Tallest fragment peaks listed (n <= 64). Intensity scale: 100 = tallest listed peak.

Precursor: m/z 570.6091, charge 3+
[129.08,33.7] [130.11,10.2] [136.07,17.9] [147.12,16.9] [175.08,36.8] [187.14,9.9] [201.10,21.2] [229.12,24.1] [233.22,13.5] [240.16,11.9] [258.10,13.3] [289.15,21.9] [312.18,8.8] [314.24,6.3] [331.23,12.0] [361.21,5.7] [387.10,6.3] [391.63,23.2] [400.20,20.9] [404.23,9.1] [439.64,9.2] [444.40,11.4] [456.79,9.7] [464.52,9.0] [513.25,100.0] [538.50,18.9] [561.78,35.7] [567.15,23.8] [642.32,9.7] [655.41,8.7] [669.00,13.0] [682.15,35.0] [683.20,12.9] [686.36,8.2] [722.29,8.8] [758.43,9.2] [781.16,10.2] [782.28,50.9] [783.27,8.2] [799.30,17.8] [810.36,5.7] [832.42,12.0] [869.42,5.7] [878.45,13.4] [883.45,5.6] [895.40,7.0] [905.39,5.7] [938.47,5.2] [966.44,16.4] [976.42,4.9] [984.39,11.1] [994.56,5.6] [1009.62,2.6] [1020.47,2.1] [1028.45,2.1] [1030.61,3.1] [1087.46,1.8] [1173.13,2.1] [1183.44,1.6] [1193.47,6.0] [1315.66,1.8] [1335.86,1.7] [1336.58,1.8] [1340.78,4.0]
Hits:
1. IFQKGEEPVDYDGGR (confidence 99%)
Mods: none
Formula: C75H112N20O26
Error: -0.1 ppm
Intensity explained: 32%
Cleavages seen: 9 of 14
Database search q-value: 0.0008
Observed mass: 1708.805 Da
Annotation:
| m/z | ion |
|---|---|
| 136.07 | imm(Y) |
| 175.08 | y1 |
| 233.22 | a2 |
| 289.15 | y3 |
| 361.21 | a3 |
| 387.10 | y4-NH3 |
| 391.63 | y7²⁺ |
| 404.23 | y4 |
| 439.64 | y8²⁺ |
| 567.15 | y5 |
| 682.15 | y6 |
| 683.20 | y6 isotope |
| 686.36 | b6-NH3 |
| 799.30 | y14²⁺ |
| 832.42 | b7 |
| 878.45 | y8 |
| 1028.45 | b9 |
| 1193.47 | y11 |

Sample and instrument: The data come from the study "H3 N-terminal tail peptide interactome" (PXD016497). organism=Xenopus laevis. Conditions of this sample: material: egg extract; extract: biotinylated H3.3 N-terminal tail peptide pull-down, streptavidin beads. The proteins underwent trypsin digestion. For these measurements the instrument was Orbitrap Fusion and fragmentation was done by HCD. MS2 resolution: low (0.5 m/z tolerance).